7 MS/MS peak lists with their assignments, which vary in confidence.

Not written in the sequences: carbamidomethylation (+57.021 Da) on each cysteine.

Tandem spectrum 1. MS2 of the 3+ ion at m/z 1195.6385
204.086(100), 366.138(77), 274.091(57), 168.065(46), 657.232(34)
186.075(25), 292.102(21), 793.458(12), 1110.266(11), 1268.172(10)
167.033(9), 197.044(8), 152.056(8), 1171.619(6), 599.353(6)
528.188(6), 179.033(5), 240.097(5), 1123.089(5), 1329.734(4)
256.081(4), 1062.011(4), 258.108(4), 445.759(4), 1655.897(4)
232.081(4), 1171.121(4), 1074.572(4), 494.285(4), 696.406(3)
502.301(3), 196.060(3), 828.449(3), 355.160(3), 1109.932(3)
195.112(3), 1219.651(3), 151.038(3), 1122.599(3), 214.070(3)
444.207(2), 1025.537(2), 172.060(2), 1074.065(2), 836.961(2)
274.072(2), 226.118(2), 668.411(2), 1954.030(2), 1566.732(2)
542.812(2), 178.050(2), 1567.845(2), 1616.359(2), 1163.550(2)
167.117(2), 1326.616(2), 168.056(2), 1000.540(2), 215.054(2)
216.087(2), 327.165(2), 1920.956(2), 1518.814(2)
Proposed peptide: (ac)-SQPPPPPPPLPPPPPPPEAPQTPSSLASAAASGGLLK (confidence 90%)
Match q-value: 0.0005
Assigned peaks:
y35^3 isotope	1110.266
y27^2	1268.172
y25^2 isotope	1171.619
b2-18	240.097
y15	1329.734
b2	258.108
y18	1655.897
y25^2	1171.121
y23^2 isotope	1074.572
y18^2	828.449
b3	355.160
y35^3	1109.932
y26^2	1219.651
y24^2	1122.599
y22^2	1025.537
y23^2	1074.065
a3	327.165
y32^2	1518.814

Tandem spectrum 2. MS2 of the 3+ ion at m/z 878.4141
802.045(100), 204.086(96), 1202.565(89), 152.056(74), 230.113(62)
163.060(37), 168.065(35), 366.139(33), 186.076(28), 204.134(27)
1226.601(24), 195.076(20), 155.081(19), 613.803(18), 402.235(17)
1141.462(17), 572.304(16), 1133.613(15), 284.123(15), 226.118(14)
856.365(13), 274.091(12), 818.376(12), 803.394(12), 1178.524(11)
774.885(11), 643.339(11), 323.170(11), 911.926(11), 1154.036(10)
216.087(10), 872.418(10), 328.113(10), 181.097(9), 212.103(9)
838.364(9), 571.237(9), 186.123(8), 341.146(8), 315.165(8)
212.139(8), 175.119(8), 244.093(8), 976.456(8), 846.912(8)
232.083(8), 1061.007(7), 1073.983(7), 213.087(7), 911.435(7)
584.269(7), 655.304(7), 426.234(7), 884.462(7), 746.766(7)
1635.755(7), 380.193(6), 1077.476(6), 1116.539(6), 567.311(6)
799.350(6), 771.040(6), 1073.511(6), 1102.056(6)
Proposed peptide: TQPGEGLEESGPPQPGGKEDAPAAEGK (confidence 90%)
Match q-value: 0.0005
Assigned peaks:
y25^3	802.045
y25^2	1202.565
b2	230.113
y2	204.134
y13	1226.601
y13^2	613.803
y6	572.304
int. PGE	284.123
y17^2	803.394
y16^2	774.885
y7	643.339
int. PPQ	323.170
y24^2	1154.036
parent-18^3	872.418
b2-18	212.103
y2-18	186.123
int. PGEG	341.146
y3-18	315.165
int. GEG	244.093
y18^2	846.912
y22^2	1061.007
b2-17	213.087
y19^2	911.435
int. PGGKED	584.269
int. GPPQ	380.193

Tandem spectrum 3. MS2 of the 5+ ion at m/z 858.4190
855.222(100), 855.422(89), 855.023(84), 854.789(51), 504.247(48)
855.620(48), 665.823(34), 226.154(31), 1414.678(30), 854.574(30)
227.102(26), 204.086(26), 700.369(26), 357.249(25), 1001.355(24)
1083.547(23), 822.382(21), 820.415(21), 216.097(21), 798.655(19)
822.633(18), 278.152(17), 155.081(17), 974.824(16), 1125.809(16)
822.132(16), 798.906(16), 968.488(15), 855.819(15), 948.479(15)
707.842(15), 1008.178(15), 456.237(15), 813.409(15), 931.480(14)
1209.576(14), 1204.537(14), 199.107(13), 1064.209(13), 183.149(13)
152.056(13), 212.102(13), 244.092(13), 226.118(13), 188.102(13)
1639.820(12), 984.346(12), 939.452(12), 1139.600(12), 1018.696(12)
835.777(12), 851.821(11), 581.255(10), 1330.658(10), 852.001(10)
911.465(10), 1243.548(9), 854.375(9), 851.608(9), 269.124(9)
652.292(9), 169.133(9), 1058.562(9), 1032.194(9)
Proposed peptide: EPKDEAQNEGPATESEAPLKEDGLLPKPLSSGGEEEEKPR (confidence 60%) or another sequence or form (confidence 40%)
Assigned peaks:
y13	1414.678
b2	227.102
y15^2	820.415
y13^2	707.842
y28^3	1008.178
y26^3	931.480
y11	1204.537
a2	199.107
y30^3	1064.209
int. GGE	244.092
int. GPA	226.118
y15	1639.820
y23^3	835.777
b5-18	581.255
b6-18	652.292

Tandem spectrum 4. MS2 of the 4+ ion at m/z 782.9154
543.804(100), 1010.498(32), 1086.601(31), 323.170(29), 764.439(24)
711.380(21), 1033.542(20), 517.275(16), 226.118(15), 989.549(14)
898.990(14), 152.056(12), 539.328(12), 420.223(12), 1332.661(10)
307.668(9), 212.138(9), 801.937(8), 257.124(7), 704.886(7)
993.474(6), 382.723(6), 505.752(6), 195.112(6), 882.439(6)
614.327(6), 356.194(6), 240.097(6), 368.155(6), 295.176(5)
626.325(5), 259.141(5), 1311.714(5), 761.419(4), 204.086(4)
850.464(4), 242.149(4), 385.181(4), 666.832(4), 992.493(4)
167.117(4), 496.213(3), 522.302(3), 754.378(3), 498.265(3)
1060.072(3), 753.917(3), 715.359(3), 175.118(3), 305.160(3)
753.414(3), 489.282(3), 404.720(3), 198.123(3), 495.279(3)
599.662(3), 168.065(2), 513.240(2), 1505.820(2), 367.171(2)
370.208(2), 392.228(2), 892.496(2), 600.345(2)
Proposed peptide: LQQQQQQQPPQPPPPPPQPPQPQPGPLR (confidence 99%)
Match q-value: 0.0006
Assigned peaks:
y10^2	543.804
b8	1010.498
y10	1086.601
int. QPP	323.170
y7	764.439
int. PPQPP	517.275
int. QP	226.118
y9	989.549
y17^2	898.990
y5	539.328
int. PPQP	420.223
b11	1332.661
y15^2	801.937
int. QQ	257.124
y13^2	704.886
b8-17	993.474
y7^2	382.723
int. PP	195.112
b7	882.439
int. PPQPPP	614.327
b5	626.325
y12	1311.714
y16^2	850.464
b2	242.149
int. QQQ	385.181
b8-18	992.493
int. PP-28	167.117
y5-17	522.302
b6	754.378
b4	498.265
y20^2	1060.072
y14^2 isotope	753.917
y1	175.118
y14^2	753.414
int. QP-28	198.123
y9^2	495.279
int. QQQQ	513.240
y14	1505.820
b3	370.208
y8	892.496

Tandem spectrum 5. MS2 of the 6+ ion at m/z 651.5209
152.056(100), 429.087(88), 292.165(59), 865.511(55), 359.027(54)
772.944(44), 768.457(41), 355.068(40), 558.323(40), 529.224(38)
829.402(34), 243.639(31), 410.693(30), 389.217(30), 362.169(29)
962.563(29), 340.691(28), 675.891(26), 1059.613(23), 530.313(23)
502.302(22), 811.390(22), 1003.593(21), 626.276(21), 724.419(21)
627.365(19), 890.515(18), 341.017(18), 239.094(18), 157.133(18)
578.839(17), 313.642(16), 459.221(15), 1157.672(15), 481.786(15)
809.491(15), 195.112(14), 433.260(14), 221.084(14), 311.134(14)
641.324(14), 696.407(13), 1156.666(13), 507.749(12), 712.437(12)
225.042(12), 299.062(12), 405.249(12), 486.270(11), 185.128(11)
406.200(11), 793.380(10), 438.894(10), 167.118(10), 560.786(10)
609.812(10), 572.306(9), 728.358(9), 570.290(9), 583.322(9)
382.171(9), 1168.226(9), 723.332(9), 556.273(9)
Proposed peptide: ALEQQASTPPPPPPPPLLPGSSAEPPPPPPPPPLPSVGAK (confidence 90%)
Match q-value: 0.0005
Assigned peaks:
int. PPP	292.165
y9	865.511
y16^2	772.944
y8	768.457
y6	558.323
int. PGSSAE	529.224
b8	829.402
int. PPPP	389.217
y10	962.563
y14^2	675.891
y11	1059.613
y11^2	530.313
int. PPPPL	502.302
b8-18	811.390
y15^2	724.419
y13^2	627.365
a2	157.133
y12^2	578.839
y12 isotope	1157.672
y10^2	481.786
y9^2	433.260
b6	641.324
y12	1156.666
int. PPPL	405.249
int. PPPPP	486.270
b2	185.128
b2-18	167.118
b7	728.358
b5	570.290
int. PPPPPP	583.322

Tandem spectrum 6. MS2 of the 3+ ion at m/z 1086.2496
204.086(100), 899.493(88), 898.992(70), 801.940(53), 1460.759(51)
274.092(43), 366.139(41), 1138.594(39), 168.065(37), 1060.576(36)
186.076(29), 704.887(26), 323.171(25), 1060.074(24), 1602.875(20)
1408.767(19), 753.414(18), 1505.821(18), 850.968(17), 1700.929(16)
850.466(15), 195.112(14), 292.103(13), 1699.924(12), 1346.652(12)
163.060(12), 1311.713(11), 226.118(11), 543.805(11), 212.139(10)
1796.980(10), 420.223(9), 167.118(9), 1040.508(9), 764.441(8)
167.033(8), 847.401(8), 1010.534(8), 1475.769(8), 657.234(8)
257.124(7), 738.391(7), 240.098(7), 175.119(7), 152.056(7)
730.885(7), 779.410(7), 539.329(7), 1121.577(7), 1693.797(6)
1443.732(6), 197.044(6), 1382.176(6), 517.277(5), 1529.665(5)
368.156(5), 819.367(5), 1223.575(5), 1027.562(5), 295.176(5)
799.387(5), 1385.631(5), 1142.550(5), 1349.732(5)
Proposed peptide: KLQQQQQQQPPQPPPPPPQPPQPQPGPLR (confidence 90%)
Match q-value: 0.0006
Assigned peaks:
y17^2 isotope	899.493
y17^2	898.992
y15^2	801.940
b12	1460.759
b9	1138.594
y20^2 isotope	1060.576
y13^2	704.887
int. QPP	323.171
y20^2	1060.074
y15	1602.875
y13	1408.767
y14^2	753.414
y14	1505.821
y16^2 isotope	850.968
y16 isotope	1700.929
y16^2	850.466
int. PP	195.112
y16	1699.924
y12	1311.713
int. QP	226.118
y10^2	543.805
y17	1796.980
int. PPQP	420.223
int. PP-28	167.118
y7	764.441
b8	1010.534
int. QQ	257.124
y1	175.119
b12^2	730.885
b13^2	779.410
y5	539.329
b9-17	1121.577
b12-17	1443.732
int. PPQPP	517.277

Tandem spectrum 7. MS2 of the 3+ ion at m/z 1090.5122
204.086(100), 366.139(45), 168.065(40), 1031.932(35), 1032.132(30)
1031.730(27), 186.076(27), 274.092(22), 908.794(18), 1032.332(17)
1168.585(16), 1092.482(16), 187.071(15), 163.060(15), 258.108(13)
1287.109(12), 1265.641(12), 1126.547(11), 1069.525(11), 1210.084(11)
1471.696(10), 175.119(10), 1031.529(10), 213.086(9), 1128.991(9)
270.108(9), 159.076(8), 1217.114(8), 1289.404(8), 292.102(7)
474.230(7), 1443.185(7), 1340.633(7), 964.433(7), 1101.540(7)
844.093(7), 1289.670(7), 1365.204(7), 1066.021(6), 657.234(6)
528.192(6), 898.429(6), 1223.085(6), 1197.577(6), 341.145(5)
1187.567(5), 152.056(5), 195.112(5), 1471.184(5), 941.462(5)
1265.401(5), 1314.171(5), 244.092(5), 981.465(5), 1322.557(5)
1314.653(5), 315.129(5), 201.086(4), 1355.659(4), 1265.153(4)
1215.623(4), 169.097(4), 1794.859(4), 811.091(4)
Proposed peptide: DAAAGPDVGAAGDAPAPAPNKDGDAGVGSGHWELR (confidence 90%)
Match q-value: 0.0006
Assigned peaks:
y11	1168.585
b2	187.071
b3	258.108
y27^2	1287.109
y31^2 isotope	1471.696
y1	175.119
a2	159.076
y13	1340.633
y22^2	1101.540
y21^2	1066.021
y25^2	1223.085
y24^2	1187.567
y31^2	1471.184
y8	941.462
y17	1794.859

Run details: For digestion, trypsin was used. Fragmentation technique: HCD.